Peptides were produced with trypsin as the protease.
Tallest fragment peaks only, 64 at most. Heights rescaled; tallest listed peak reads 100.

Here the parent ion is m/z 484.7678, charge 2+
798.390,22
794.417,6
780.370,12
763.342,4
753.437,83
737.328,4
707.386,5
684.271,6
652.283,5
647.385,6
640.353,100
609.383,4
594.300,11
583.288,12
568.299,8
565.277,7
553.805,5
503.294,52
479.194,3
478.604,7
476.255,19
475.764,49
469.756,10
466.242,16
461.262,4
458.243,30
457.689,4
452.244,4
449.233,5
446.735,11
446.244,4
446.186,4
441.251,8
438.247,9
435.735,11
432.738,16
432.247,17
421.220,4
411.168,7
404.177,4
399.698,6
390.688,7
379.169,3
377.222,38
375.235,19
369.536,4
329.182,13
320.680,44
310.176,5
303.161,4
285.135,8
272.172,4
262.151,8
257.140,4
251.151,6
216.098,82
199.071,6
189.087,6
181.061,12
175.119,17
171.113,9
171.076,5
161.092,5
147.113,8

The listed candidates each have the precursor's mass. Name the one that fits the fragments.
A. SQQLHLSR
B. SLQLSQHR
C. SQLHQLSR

Chosen: C (SQLHQLSR). The counts of b and y ions that match are 10 for A, 6 for B and 15 for C.

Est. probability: 99%
What each peak is: y1 (175.119) | b2-NH3 (199.071) | b2 (216.098) | LH internal (251.151) | y2 (262.151) | y5 2+ (320.680) | b3 (329.182) | y3 (375.235) | y6 2+ (377.222) | y7-H2O 2+ (432.247) | y7-NH3 2+ (432.738) | a4 (438.247) | y7 2+ (441.251) | b4 (466.242) | parent-H2O 2+ (475.764) | parent-NH3 2+ (476.255) | y4 (503.294) | b5 (594.300) | y5 (640.353) | b6 (707.386) | y6 (753.437) | b7 (794.417)